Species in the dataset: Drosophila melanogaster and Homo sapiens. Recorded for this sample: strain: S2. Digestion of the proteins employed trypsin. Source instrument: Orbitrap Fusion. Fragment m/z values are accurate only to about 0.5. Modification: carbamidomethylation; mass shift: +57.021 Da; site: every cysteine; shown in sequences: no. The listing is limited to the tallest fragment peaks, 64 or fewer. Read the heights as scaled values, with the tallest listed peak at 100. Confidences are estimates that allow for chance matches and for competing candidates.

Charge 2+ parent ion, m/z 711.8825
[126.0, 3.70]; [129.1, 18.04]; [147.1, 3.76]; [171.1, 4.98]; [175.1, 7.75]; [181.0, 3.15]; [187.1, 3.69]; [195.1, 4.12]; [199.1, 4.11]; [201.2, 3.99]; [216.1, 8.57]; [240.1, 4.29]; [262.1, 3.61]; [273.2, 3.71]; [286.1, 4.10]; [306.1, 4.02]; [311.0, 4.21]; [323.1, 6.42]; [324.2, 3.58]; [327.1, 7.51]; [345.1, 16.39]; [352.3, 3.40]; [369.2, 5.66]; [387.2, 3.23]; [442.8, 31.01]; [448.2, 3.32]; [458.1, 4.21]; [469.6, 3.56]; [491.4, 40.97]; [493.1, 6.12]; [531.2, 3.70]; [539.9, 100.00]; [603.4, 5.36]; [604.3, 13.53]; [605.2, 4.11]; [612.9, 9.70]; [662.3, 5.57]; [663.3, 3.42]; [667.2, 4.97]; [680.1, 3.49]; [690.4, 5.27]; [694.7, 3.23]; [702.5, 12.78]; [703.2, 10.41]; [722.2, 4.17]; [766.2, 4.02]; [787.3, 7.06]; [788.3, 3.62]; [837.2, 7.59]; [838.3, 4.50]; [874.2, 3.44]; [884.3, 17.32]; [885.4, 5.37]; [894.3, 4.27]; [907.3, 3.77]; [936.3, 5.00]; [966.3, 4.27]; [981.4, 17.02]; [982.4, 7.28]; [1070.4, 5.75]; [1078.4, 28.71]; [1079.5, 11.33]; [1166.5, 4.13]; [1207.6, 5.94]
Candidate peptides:
  SKEPPPPEISVSR - high, 99%
Mods: none; Matched intensity: 63%; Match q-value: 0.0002; From protein: Smrter, isoform G (Smr, M9PGZ8); Position in protein: 3416-3428; Precursor neutral mass: 1421.750 Da; Residues whose order the peaks leave open: S1-K2, E8-I9, S10-V11
Matched peaks: y(1) (175.1), b(2)-17 (199.1), b(2) (216.1), y(2) (262.1), b(3)-18 (327.1), b(3) (345.1), y(8)^2+ (442.8), y(4) (448.2), y(9)^2+ (491.4), y(10)^2+ (539.9), y(11)^2+ (604.3), y(6) (690.4), precursor-18^2+ (702.5), y(7) (787.3), y(7) isotope (788.3), y(8) (884.3), y(8) isotope (885.4), y(9) (981.4), y(9) isotope (982.4), y(10) (1078.4), y(10) isotope (1079.5), y(11) (1207.6)